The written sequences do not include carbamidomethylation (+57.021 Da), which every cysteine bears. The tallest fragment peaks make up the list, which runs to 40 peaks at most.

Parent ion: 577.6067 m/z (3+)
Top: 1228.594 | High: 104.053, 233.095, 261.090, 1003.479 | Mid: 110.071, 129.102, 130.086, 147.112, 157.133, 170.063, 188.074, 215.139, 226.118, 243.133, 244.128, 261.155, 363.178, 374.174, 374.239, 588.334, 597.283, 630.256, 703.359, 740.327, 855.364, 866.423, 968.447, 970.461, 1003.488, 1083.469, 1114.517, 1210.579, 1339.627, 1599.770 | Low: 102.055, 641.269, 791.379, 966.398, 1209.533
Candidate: MELEPQHYDVDINK
Match confidence: secure
Close rivals: none found
PTMs: none | Formula: C75H115N19O26S | Theoretical neutral mass: 1729.7981 Da | Precursor mass error: +0.1 ppm | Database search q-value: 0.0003 | Observed mass: 1729.798 Da | Residues whose order the peaks leave open: P5-Q6, V10-D11
Annotation: imm(E) 102.055, imm(M) 104.053, imm(H) 110.071, y1-H2O 129.102, y1-NH3 130.086, y1 147.112, internal EL-CO 215.139, internal PQ 226.118, a2 233.095, internal EL 243.133, y2-NH3 244.128, b2 261.090, y2 261.155, internal PQH 363.178, b3 374.174, y3 374.239, y5 588.334, internal PQHYD 641.269, y6 703.359, y13-H2O++ 791.379, y7 866.423, y8 1003.488, y9-NH3 1114.517, y10-H2O 1210.579, y10 1228.594, y11-H2O 1339.627, y13 1599.770

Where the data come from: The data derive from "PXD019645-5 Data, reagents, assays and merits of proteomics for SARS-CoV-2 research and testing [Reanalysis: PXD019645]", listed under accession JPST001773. The digest was prepared with trypsin. Instrument for these spectra: Orbitrap Fusion Lumos.